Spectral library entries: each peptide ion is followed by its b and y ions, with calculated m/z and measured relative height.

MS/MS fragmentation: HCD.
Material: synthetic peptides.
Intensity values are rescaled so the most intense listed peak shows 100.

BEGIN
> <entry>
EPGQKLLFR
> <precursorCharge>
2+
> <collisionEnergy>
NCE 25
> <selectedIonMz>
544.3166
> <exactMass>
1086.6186
Peak m/z,relative abundance %,label
175.119,10,y1
227.103,2,b2
284.124,1,b3
322.187,10,y2
338.729,1,y5^2
402.758,1,y6^2
412.183,1,b4
431.269,30,y7^2
435.271,15,y3
479.795,100,y8^2
540.278,1,b5
548.355,23,y4
653.362,1,b6
676.450,13,y5
766.446,1,b7
804.509,2,y6
861.531,6,y7
913.514,1,b8
958.583,1,y8
END

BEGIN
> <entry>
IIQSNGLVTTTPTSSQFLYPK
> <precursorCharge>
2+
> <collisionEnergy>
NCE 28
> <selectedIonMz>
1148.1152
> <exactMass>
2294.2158
Peak m/z,relative abundance %,label
147.113,10,y1
244.166,45,y2
355.234,17,b3
407.229,25,y3
613.330,17,b6
726.414,18,b7
825.483,22,b8
969.504,10,y8
1035.031,11,y19^2
1167.604,91,y10
1268.652,50,y11
1369.700,41,y12
1470.747,100,y13
1569.816,56,y14
1739.921,16,y16
END

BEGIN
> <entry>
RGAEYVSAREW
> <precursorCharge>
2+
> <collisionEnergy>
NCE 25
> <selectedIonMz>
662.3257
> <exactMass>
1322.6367
Peak m/z,relative abundance %,label
205.097,12,y1
414.210,31,b4
495.759,63,b9^2
560.281,100,b10^2
561.278,34,y4
676.341,23,b6
763.373,10,b7
834.410,13,b8
910.442,31,y7
1167.543,24,y10
END

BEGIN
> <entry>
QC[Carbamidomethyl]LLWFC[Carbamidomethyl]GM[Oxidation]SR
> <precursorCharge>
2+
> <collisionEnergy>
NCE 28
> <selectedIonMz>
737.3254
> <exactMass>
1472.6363
Peak m/z,relative abundance %,label
175.119,23,y1
289.096,17,b2
402.181,19,b3
466.208,7,y4
626.238,14,y5
701.344,100,b5
773.307,44,y6
848.412,6,b6
959.386,47,y7
1072.470,23,y8
1185.554,15,y9
END

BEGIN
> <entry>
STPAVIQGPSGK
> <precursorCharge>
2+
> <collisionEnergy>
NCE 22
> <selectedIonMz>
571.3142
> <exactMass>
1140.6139
Peak m/z,relative abundance %,label
147.113,1,y1
189.087,5,b2
204.134,1,y2
286.140,1,b3
291.166,1,y3
357.177,1,b4
388.219,1,y4
393.229,1,y8^2
445.241,3,y5
456.245,2,b5
477.274,100,y10^2
527.798,1,y11^2
569.329,1,b6
573.299,2,y6
686.383,5,y7
697.388,1,b7
754.409,1,b8
785.452,2,y8
856.489,1,y9
938.494,1,b10
953.541,7,y10
995.516,1,b11
END

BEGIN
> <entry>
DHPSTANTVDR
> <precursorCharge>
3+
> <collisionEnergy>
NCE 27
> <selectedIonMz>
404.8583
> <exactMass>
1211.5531
Peak m/z,relative abundance %,label
175.119,46,y1
253.093,100,b2
290.146,70,y2
389.214,53,y3
412.680,10,b8^2
437.178,10,b4
490.262,30,y4
538.226,30,b5
604.305,36,y5
609.263,26,b6
723.306,16,b7
END

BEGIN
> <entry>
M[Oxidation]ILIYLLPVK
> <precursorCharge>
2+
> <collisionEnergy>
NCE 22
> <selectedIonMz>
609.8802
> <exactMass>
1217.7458
Peak m/z,relative abundance %,label
147.113,11,y1
261.127,80,b2
343.234,51,y3
374.211,73,b3
456.318,22,y4
487.295,24,b4
569.402,11,y5
650.358,10,b5
732.465,60,y6
763.442,17,b6
845.549,74,y7
876.526,20,b7
958.634,100,y8
1072.647,8,b9
END

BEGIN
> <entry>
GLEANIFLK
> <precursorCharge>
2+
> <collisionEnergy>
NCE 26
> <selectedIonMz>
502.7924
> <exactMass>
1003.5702
Peak m/z,relative abundance %,label
147.113,12,y1
171.113,43,b2
260.197,10,y2
300.155,9,b3
317.700,1,y5^2
353.218,1,y6^2
371.193,2,b4
407.265,24,y3
417.740,2,y7^2
474.282,3,y8^2
485.235,1,b5
520.349,6,y4
598.320,1,b6
634.392,16,y5
705.429,50,y6
745.388,1,b7
834.472,100,y7
858.472,1,b8
END

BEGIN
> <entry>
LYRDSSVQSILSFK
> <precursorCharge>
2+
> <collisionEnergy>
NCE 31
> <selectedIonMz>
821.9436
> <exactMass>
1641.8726
Peak m/z,relative abundance %,label
147.113,53,y1
277.155,6,b2
294.181,71,y2
381.213,100,y3
433.256,8,b3
475.241,14,b8^2
494.297,55,y4
518.757,29,b9^2
548.283,14,b4
575.299,9,b10^2
607.381,7,y5
631.841,4,b11^2
635.315,4,b5
675.357,7,b12^2
683.870,3,y12^2
694.413,15,y6
722.347,8,b6
765.402,5,y13^2
949.474,31,b8
1036.506,48,b9
1095.604,7,y10
1149.590,53,b10
1210.631,9,y11
1262.674,50,b11
1349.706,36,b12
1496.774,16,b13
END

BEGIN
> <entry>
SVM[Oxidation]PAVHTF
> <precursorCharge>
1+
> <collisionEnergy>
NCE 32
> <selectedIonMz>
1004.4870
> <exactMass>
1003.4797
Peak m/z,relative abundance %,label
334.143,47,b3
404.193,100,y3
502.233,37,b5
671.351,79,y6
738.360,44,b7
END